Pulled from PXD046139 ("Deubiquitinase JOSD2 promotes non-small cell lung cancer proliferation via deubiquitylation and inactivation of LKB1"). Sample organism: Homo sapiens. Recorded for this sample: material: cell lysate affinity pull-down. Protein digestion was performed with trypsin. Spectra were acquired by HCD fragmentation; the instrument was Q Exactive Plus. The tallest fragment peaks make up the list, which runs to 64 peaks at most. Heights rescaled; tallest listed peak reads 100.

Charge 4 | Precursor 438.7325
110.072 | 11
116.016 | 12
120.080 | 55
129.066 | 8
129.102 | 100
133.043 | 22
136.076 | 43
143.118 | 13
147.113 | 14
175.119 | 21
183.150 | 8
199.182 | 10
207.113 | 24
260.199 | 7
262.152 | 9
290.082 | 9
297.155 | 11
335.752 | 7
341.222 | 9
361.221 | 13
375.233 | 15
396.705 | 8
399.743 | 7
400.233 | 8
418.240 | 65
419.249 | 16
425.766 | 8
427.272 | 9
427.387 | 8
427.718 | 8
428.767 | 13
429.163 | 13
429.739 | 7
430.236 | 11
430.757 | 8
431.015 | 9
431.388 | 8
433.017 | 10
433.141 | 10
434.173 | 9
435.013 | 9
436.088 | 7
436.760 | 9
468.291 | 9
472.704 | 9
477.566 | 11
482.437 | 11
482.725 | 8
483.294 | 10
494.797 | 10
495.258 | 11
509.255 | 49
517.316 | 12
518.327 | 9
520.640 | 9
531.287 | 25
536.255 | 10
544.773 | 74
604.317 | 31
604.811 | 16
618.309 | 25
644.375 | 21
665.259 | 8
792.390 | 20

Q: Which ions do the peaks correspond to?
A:
  175.119 y1
  361.221 y3
  418.240 y4
  517.316 y5
  792.390 b6
  396.705 b6 2+
  297.155 b7 3+
  509.255 b8 2+
  544.773 b9 2+
  618.309 b10 2+
  400.233 y4-H2O
  536.255 b9-NH3 2+
  110.072 imm(H)
  120.080 imm(F)

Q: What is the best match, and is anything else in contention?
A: TWRPNHPQAFVGSVR
Confidence in the match: confident